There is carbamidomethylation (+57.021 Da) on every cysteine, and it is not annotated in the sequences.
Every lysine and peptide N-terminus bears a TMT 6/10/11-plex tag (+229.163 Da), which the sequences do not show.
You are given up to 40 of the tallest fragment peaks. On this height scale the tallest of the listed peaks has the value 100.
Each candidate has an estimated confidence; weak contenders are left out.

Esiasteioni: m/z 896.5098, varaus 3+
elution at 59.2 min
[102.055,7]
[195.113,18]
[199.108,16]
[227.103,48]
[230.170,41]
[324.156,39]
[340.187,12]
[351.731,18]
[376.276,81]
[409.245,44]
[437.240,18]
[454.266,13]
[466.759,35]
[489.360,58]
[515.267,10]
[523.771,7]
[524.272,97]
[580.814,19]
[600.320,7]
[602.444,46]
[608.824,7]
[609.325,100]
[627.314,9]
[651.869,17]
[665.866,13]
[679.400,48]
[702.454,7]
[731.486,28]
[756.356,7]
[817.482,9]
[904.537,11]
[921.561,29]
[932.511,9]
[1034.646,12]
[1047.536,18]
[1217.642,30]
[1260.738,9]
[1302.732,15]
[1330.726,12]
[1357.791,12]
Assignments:
imm(E)	102.055
internal PP	195.113
internal PE-CO	199.108
internal PE	227.103
cleaved tag	230.170
internal PPE	324.156
internal PEI	340.187
b2++	351.731
y1	376.276
b3++	409.245
internal IPPE	437.240
b4++	466.759
y2	489.360
b5-H2O++	515.267
b5++	524.272
b6++	580.814
b7-H2O++	600.320
y3	602.444
b7++	609.325
internal PPEIW(kyn)	627.314
b8++	665.866
y9++	679.400
b2	702.454
y4	731.486
internal PPEIW(kyn)E	756.356
b3	817.482
y5-NH3	904.537
y5	921.561
b4	932.511
y6	1034.646
b5	1047.536
b7	1217.642
y8	1260.738
a8	1302.732
b8	1330.726
y9	1357.791
Plausible peptides:
1. KDDDDLGIPPEIW(kyn)ELLK - good, 90%
PTMs: oxidation to kynurenine on W13 | Mass error: +1.4 ppm | Cleavages seen: 14 of 16 | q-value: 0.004 | Taxon: Mus musculus | Residues whose order the peaks leave open: K1-D2, P10-E11

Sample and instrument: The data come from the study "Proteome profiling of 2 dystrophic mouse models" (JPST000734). The sample derives from Mus musculus. Recorded for this sample: strain: C57BL/6 background; material: tibialis anterior muscle; health: mixed: healthy and Duchenne muscular dystrophy models; multiplexed genotypes: wild type, mdx, mdx52 (3 mice each); fraction: IEF fraction 14. Peptides were produced with trypsin as the protease. Instrument: Q Exactive (fragmentation by HCD).